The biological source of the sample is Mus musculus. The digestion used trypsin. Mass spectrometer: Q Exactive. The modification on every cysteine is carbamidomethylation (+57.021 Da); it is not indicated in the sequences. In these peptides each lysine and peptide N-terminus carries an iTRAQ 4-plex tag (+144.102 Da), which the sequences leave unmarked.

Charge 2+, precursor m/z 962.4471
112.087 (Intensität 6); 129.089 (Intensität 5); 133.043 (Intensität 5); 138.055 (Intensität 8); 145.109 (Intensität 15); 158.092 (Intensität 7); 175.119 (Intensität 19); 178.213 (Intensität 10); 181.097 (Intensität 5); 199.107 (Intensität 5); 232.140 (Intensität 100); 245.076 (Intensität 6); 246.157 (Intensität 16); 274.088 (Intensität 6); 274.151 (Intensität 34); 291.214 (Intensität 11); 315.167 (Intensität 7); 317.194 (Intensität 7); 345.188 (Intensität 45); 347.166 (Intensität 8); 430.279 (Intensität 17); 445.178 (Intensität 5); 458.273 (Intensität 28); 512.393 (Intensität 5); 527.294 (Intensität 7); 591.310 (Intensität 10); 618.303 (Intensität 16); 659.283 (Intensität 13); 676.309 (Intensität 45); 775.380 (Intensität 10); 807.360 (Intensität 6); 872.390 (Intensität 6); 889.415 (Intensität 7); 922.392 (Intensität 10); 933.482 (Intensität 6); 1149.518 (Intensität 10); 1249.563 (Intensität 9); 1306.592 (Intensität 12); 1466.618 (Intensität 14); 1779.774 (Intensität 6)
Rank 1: EALCGCSLNVPTMDGR 99%
Mods: only the fixed ones
Chemical formula: C74[13C]3H130N23[15N]O27S3
Theoretical neutral mass: 1922.8770 Da
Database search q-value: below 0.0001
Protein's organism: Mus musculus
Measured neutral mass: 1922.880 Da
Explained peaks:
- immonium R-17, 112.087
- immonium C(cam), 133.043
- intact tag, 145.109
- y1-17, 158.092
- y1, 175.119
- PT-18 internal, 181.097
- PT internal, 199.107
- y2, 232.140
- a1, 246.157
- b1, 274.151
- SLN internal, 315.167
- a2, 317.194
- b2, 345.188
- y3, 347.166
- a3, 430.279
- PTMD internal, 445.178
- b3, 458.273
- b4, 618.303
- y6-17, 659.283
- y6, 676.309
- y7, 775.380
- y8-17, 872.390
- y8, 889.415
- b7, 922.392
- b9, 1149.518
- y11, 1249.563
- y12, 1306.592
- y13, 1466.618